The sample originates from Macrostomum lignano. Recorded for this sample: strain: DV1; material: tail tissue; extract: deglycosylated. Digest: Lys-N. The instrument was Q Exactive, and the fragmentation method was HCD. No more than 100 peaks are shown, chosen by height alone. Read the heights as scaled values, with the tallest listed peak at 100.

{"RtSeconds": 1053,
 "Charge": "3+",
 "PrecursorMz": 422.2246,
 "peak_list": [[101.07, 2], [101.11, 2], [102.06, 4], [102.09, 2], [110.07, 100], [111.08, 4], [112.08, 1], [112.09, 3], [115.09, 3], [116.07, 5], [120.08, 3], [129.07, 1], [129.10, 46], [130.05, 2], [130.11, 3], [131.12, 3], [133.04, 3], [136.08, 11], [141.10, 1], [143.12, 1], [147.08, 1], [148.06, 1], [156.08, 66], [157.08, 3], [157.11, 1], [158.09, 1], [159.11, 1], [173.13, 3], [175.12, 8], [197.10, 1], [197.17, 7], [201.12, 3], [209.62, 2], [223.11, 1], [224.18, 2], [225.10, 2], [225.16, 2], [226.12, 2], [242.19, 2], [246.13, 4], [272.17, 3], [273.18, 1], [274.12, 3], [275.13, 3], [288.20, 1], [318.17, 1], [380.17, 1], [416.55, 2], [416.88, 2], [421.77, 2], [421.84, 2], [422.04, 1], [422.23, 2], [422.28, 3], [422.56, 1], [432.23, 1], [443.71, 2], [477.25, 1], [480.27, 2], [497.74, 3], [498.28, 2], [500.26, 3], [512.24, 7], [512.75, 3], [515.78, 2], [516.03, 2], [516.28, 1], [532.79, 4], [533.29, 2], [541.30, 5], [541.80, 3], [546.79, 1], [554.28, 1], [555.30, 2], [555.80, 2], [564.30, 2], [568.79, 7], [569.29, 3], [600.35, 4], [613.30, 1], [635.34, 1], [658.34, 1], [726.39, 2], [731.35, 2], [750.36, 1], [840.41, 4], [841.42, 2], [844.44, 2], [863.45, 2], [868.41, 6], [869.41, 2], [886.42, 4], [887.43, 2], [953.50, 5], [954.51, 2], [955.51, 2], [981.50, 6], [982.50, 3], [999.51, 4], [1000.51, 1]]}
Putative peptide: KLC[+57.0215]IDRVSHH (prob. 99%)
Mods: carbamidomethylation on C3; Elemental formula: C53H89N19O15S; Monoisotopic mass: 1263.6506 Da; Intensity explained: 53%; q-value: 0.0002; Observed mass: 1263.652 Da
Peak identities: a(1)+ (101.11), Imm-H (110.07), Imm-H isotope (111.08), Imm-R-NH3 (112.09), Imm-C(cam) (133.04), y(1)+ (156.08), y(1)+ isotope (157.08), internal SH-CO (197.10), b(2)-H2O+ (224.18), internal SH (225.10), b(2)-NH3+ (225.16), b(2)+ (242.19), internal LC[+57.0215]-CO (246.13), internal LC[+57.0215] (274.12), y(2)-H2O+ (275.13), y(5)++ (318.17), y(3)+ (380.17), precursor-NH3+++ (416.55), precursor-NH3+++ isotope (416.88), precursor+++ (422.23), precursor+++ isotope (422.56), y(7)++ (432.23), internal RVSH (480.27), b(4)-NH3+ (498.28), y(8)++ (512.24), y(8)++ isotope (512.75), b(9)-NH3++ (546.79), b(9)++ (555.30), b(9)++ isotope (555.80), y(9)++ (568.79), y(9)++ isotope (569.29), b(5)-NH3+ (613.30), y(5)+ (635.34), y(6)+ (750.36), y(7)+ (863.45)